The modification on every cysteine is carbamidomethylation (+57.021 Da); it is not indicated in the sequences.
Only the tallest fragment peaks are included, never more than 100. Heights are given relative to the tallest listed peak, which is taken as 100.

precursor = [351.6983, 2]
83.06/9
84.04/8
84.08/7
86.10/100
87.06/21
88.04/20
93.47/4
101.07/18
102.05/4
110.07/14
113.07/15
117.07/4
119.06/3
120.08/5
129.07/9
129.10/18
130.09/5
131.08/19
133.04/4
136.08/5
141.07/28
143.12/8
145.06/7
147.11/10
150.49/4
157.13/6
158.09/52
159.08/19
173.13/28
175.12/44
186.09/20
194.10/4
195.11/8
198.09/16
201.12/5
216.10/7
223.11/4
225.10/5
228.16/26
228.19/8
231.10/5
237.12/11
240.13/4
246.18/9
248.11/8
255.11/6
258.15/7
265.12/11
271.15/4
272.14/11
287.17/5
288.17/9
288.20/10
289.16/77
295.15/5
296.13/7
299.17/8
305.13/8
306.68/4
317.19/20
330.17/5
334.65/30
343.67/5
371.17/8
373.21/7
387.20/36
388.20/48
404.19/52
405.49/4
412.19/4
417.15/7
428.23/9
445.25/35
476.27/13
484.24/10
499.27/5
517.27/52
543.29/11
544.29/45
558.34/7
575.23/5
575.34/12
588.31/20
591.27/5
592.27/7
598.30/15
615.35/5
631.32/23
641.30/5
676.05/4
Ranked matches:
#1 SGLQAAR 95%
Monoisotopic mass: 701.3820 Da
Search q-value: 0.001
Residues the ladder does not order: S1-G2
Assigned peaks: 86.10 is L/I immonium | 158.09 is y1-NH3 | 175.12 is y1 | 445.25 is y4 | 317.19 is y3 | 101.07 is Q immonium | 428.23 is y4-NH3 | 299.17 is internal GLQ | 84.04 is Q-NH3 immonium | 145.06 is b2 | 558.34 is y5 | 258.15 is b3 | 240.13 is b3-H2O | 117.07 is a2

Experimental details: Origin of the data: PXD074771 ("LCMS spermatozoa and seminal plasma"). Taxon: Equus caballus. Experimental condition: material: spermatozoa (semen pellet). Proteins were cut into peptides with trypsin. The spectra come from Q Exactive HF, and fragmentation was by HCD.